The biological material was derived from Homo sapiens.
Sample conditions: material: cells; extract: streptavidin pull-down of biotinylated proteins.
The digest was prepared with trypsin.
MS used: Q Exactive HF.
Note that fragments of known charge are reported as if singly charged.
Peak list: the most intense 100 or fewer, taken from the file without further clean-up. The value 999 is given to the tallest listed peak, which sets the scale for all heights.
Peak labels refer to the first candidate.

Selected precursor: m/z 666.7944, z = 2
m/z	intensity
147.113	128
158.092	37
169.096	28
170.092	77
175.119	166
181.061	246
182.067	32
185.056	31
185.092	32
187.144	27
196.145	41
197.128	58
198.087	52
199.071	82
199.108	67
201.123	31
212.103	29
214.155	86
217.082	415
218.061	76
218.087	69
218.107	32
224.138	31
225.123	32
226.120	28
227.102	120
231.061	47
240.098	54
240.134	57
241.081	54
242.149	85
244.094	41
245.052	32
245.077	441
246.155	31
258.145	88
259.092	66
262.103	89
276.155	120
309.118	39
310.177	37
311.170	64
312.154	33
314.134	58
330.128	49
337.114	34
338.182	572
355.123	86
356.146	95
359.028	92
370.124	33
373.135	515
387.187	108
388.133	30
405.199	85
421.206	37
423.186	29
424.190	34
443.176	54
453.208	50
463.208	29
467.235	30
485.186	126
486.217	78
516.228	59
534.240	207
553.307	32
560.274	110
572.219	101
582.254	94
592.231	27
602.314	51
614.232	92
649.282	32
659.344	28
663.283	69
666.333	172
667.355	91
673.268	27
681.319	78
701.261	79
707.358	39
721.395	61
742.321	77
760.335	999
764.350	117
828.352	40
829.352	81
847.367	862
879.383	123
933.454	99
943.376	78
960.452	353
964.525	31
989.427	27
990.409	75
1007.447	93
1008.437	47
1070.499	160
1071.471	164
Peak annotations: y1 (147.113); internal SP (185.092); internal PE-CO (199.108); internal LS (201.123); internal QL-CO (214.155); a2 (217.082); a2 iso1 (218.087); internal PE (227.102); internal EE-H2O (241.081); internal QL (242.149); b2 (245.077); y2-H2O (258.145); internal EE (259.092); y2 (276.155); internal SPE (314.134); b3-H2O (355.123); internal PEE (356.146); internal EEE-H2O (370.124); b3 (373.135); y3-H2O (387.187); internal EEE (388.133); y3 (405.199); y7++ (424.190); internal SPEE (443.176); internal PEEE (485.186); b4 (486.217); y4-H2O (516.228); y4 (534.240); internal PEEEE (614.232); y5 (663.283); y6-H2O (742.321); y6 (760.335); y7-H2O (829.352); y7 (847.367); y8 (960.452); y9-H2O (1070.499)
What it could be:
1. DEQLSPEEEEK, probability 99%
Formula: C54H85N13O26
Calculated mass: 1331.5729 Da
Backbone bonds with an ion: 9 of 10
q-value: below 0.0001
Source protein: Fos-related antigen 2 (FOSL2, P15408)
Observed mass: 1331.574 Da
Order taken from the database: D1-E2